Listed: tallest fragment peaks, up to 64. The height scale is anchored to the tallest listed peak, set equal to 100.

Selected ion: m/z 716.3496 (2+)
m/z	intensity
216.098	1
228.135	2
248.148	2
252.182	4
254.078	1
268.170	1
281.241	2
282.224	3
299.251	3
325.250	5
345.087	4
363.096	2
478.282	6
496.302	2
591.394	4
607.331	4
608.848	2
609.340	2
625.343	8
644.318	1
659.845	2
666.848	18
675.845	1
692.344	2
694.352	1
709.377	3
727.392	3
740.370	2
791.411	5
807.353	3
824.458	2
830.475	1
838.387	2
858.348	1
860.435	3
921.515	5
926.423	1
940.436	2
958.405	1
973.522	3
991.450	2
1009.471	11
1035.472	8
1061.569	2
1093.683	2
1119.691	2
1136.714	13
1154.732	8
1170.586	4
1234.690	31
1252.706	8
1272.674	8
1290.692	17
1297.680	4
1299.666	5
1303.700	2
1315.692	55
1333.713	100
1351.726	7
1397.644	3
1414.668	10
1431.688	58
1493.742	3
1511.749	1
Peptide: R(+6.02)R(+6.02)S(+79.97)AEDELAMR(+6.02) 90%
Modifications: a heavy SILAC label on R1, a heavy SILAC label on R2, phosphorylation on S3 and a heavy SILAC label on R11
Elemental formula: C34[13C]18H93N20O22PS
Calculated mass: 1430.6835 Da
Precursor mass error: +0.8 ppm
Intensity explained: 20%
Cleavages seen: 4 of 10
Protein: Exosome complex component RRP4 (EXOSC2, Q13868)
Protein positions: 122-132
Order not fixed by the main ion series: S3-E5, L8-R11
Explained peaks:
216.098	1	?
228.135	2	?
248.148	2	?
252.182	4	?
254.078	1	?
268.170	1	?
281.241	2	?
282.224	3	?
299.251	3	?
325.250	5	b2
345.087	4	?
363.096	2	?
478.282	6	?
496.302	2	y4
591.394	4	?
607.331	4	y5-H2O
608.848	2	?
609.340	2	?
625.343	8	y5
644.318	1	?
659.845	2	?
666.848	18	?
675.845	1	?
692.344	2	?
694.352	1	?
709.377	3	b6-H3PO4
727.392	3	?
740.370	2	y6
791.411	5	?
807.353	3	b6
824.458	2	?
830.475	1	?
838.387	2	?
858.348	1	?
860.435	3	?
921.515	5	?
926.423	1	?
940.436	2	?
958.405	1	?
973.522	3	?
991.450	2	?
1009.471	11	y9-H3PO4
1035.472	8	?
1061.569	2	?
1093.683	2	?
1119.691	2	?
1136.714	13	?
1154.732	8	?
1170.586	4	?
1234.690	31	?
1252.706	8	?
1272.674	8	?
1290.692	17	?
1297.680	4	?
1299.666	5	?
1303.700	2	?
1315.692	55	?
1333.713	100	?
1351.726	7	?
1397.644	3	?
1414.668	10	?
1431.688	58	prec
1493.742	3	?
1511.749	1	?

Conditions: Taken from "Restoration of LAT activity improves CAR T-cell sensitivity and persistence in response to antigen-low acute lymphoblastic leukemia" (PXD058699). Species of origin: Homo sapiens. The digesting enzyme was trypsin. Mass spectrometer used: Q Exactive HF-X. Where isotope peaks gave a fragment's charge, it was converted to its singly charged m/z.